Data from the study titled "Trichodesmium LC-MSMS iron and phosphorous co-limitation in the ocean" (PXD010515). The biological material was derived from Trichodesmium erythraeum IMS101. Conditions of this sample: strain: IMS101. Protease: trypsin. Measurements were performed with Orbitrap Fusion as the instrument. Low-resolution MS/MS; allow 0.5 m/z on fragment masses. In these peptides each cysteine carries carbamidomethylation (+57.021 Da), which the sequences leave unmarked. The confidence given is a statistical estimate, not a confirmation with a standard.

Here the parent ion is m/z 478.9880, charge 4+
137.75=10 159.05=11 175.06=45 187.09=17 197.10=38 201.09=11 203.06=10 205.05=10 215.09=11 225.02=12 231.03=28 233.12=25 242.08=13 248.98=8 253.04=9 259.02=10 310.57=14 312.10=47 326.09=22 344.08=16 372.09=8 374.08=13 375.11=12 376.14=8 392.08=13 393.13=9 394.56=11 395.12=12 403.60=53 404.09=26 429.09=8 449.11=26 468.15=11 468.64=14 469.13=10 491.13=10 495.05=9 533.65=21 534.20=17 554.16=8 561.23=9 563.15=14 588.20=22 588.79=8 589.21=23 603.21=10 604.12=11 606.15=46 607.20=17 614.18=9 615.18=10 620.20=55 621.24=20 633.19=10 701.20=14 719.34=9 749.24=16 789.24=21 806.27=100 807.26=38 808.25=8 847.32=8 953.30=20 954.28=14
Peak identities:
  175.06 y1
  187.09 a2
  197.10 b2-H2O
  215.09 b2
  225.02 y3 2+
  310.57 y5 2+
  312.10 y2
  326.09 b3-H2O
  344.08 b3
  403.60 y7 2+
  449.11 y3
  491.13 b4
  533.65 y9 2+
  554.16 b9 2+
  563.15 y4
  588.20 b5-H2O
  588.79 y10-H2O 2+
  603.21 y5-NH3
  606.15 b5
  607.20 b5 isotope
  620.20 y5
  621.24 y5 isotope
  719.34 b6
  749.24 y6
  789.24 y7-NH3
  806.27 y7
  807.26 y7 isotope
  847.32 b7
  953.30 y8
  954.28 y8 isotope
Sequences that fit:
  LTEFDLQLFGEGNHHR (prob. 99%)
Precursor error: +0.1 ppm; Matched intensity: 64%; Bonds covered: 14 of 15; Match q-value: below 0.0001; Source protein: 1,4-alpha-glucan branching enzyme GlgB (glgB, Q114I1); Organism: Trichodesmium erythraeum; Neutral mass: 1911.923 Da